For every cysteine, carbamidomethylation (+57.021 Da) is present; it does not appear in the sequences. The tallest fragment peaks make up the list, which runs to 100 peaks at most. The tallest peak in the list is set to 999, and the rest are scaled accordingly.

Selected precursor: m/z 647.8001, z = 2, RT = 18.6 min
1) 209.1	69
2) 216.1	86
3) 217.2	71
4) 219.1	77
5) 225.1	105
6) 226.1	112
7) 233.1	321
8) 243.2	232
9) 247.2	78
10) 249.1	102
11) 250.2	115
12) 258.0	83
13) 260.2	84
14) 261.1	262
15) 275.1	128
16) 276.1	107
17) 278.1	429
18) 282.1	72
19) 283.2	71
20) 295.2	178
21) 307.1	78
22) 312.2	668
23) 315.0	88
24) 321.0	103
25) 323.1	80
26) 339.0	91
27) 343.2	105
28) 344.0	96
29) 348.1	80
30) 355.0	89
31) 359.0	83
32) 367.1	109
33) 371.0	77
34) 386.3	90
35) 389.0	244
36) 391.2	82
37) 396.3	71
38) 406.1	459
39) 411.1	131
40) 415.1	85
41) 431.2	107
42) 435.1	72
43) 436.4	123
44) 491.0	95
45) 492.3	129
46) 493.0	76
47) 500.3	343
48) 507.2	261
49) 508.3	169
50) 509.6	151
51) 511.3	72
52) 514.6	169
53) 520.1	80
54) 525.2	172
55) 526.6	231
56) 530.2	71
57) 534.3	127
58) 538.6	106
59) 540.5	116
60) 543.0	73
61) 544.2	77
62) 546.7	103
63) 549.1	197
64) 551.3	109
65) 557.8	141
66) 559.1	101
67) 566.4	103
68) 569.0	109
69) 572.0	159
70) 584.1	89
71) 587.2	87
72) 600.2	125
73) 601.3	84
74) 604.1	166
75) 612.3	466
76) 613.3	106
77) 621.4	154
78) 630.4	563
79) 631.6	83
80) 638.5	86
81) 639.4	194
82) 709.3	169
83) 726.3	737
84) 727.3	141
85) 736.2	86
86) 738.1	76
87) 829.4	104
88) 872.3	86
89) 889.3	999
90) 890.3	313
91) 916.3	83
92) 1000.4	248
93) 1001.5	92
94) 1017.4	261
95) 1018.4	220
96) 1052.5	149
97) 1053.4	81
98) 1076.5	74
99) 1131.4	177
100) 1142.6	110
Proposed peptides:
1. YNQYNSNVHR: 99%
Mods: none
Calculated monoisotopic mass: 1293.5850 Da
Error: +0.5 ppm
Intensity explained: 41%
Protein: Cysteine desulfurase SufS (sufS, O32164)
Observed mass: 1293.586 Da
Specificity: one end was not made by the enzyme
Residues whose order the peaks leave open: H9-R10
Peak assignments:
b2-H2O 260.2
b2-NH3 261.1
b2 278.1
y2 312.2
b3-NH3 389.0
b3 406.1
y3 411.1
y8-H2O++ 500.3
y4-H2O 507.2
y4 525.2
b4-H2O 551.3
y9++ 566.4
b4 569.0
y5 612.3
y5 isotope 613.3
y6 726.3
y6 isotope 727.3
y7 889.3
y7 isotope 890.3
y8 1017.4
y9 1131.4

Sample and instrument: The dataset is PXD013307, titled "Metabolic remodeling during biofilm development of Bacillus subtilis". This one is from Bacillus subtilis subsp. subtilis NCIB 3610 = ATCC 6051 = DSM 10. Sample conditions: strain: NCIB 3610; material: pellicle biofilm cells; time: 28 h. The digestion used trypsin. Peptide fragmentation: HCD. The fragment scans are low resolution (about ±0.5 m/z).